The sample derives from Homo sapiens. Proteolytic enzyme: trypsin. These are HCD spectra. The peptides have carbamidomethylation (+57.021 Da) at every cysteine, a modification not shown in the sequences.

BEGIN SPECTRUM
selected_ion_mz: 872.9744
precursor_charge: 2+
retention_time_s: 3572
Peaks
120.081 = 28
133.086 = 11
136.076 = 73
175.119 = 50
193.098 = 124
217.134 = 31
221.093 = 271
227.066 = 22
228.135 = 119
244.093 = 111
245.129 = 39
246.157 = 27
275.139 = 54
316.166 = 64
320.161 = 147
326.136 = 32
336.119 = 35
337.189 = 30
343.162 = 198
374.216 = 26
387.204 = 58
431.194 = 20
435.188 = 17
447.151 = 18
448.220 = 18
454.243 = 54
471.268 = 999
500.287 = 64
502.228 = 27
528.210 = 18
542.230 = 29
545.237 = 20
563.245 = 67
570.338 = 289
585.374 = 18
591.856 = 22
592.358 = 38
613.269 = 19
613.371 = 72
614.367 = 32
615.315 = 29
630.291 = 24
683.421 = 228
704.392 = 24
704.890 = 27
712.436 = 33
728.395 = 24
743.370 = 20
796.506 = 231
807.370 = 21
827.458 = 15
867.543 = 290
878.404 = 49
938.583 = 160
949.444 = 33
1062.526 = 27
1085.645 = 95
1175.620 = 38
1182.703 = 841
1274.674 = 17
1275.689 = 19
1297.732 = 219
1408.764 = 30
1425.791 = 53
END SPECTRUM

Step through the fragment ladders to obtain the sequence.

The neutral mass of the precursor (m/z 872.9744, 2+) is 1743.934 Da.

y fragments, read from the C-terminus, starting with one water and one proton (19.018):
y1 175.119: +156.101 = R
y2 246.157: +71.038 = A
y? 374.216: +128.059 = maybe Q, or A + G; order not shown
y? 471.268: +97.052 = P
y? 570.338: +99.070 = V
y? 683.421: +113.083 = L/I
y? 796.506: +113.085 = L/I
y? 867.543: +71.037 = A
y? 938.583: +71.040 = A
y? 1085.645: +147.062 = F
y? 1182.703: +97.058 = P
y? 1297.732: +115.029 = D
y? 1425.791: +128.059 = Q
End of the y ladder to MH+: 319.15 = maybe R + Y; order not shown

b series, reading in from the N-terminus, initial value a proton (1.007):
b2 221.093: +220.086 = maybe G + Y; order not shown
b3 320.161: +99.068 = V
b4 448.220: +128.059 = Q
b5 563.245: +115.025 = D
b7 807.370: +244.125 = maybe F + P, or L/I + M; order not shown
b8 878.404: +71.034 = A
b9 949.444: +71.040 = A
b10 1062.526: +113.082 = L/I
b11 1175.620: +113.094 = L/I
b12 1274.674: +99.054 = V

What the steps support is {220.086}VQDPFAALLVP{128.059}AR; they leave the rest open. L is written for L/I.

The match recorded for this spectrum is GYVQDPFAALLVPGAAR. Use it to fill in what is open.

The gap of 220.086 is GY, calculated 220.085.
The gap of 128.059 is GA, calculated 128.059.
The peptide's calculated mass is 1743.931 Da.

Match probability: 99%
Assigned peaks: F immonium = 120.08, Y immonium = 136.08, y1 = 175.12, a2 = 193.10, internal-PF-CO = 217.13, b2 = 221.09, internal-VQ = 228.14, internal-QD = 244.09, internal-PF = 245.13, y2 = 246.16, internal-PFA = 316.17, b3 = 320.16, internal-VQD = 343.16, y4 = 374.22, internal-PFAA = 387.20, b4-NH3 = 431.19, b4 = 448.22, y5-NH3 = 454.24, y5 = 471.27, internal-PFAAL = 500.29, b5-H2O = 545.24, b5 = 563.25, y6 = 570.34, y12 2+ = 591.86, internal-PFAALL = 613.37, y7 = 683.42, y14-H2O 2+ = 704.39, y14-NH3 2+ = 704.89, y8 = 796.51, b7 = 807.37, y9 = 867.54, b8 = 878.40, y10 = 938.58, b9 = 949.44, b10 = 1062.53, y11 = 1085.65, b11 = 1175.62, y12 = 1182.70, b12 = 1274.67, y13 = 1297.73, y14-NH3 = 1408.76, y14 = 1425.79